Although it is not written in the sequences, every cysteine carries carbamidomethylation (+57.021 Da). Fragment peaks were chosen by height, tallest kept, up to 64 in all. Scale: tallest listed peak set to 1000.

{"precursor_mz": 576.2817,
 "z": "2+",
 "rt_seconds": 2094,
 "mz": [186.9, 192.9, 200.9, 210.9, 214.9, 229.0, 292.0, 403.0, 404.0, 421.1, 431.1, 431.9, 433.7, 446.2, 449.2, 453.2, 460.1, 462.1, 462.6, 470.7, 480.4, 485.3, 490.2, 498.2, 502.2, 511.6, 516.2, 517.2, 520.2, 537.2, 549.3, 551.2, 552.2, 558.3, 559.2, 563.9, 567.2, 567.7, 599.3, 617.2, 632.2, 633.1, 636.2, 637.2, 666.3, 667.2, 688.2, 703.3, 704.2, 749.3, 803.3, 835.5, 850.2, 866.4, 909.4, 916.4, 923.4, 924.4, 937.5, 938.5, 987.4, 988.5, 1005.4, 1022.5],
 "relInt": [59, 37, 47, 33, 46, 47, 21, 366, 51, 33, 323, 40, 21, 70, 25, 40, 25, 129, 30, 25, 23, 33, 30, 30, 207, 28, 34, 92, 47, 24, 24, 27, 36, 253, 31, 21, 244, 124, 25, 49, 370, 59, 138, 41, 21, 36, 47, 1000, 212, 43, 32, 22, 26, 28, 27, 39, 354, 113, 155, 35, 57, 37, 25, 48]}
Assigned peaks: 446.2 y4 | 517.2 y5 | 632.2 y6 | 703.3 y7 | 866.4 y8 | 433.7 y8++ | 923.4 y9 | 462.1 y9++ | 1022.5 y10 | 229.0 b2 | 449.2 b4 | 520.2 b5 | 431.1 b4-H2O | 502.2 b5-H2O | 617.2 b6-H2O | 688.2 b7-H2O | 803.3 b8-H2O | 916.4 b9-H2O | 987.4 b10-H2O | 421.1 a4 | 567.2 precursor-H2O++ | 431.9 b4-H2O 13C | 633.1 y6 13C | 704.2 y7 13C | 924.4 y9 13C | 988.5 b10-H2O 13C
Proposed sequence: EVGYADADLAK
Estimated probability: 0.99
Modified residues: none
Chemical formula: C50H78N12O19
Monoisotopic mass: 1150.5506 Da
Bonds covered: 7 of 10

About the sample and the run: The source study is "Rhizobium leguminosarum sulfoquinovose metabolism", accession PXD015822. Organism: Rhizobium cf. leguminosarum. Conditions of this sample: material: whole cell lysate; treatment: sulfoquinovose. Digestion was done with trypsin. Acquired on LTQ Orbitrap Elite with CID. Fragment tolerance: 0.5 m/z.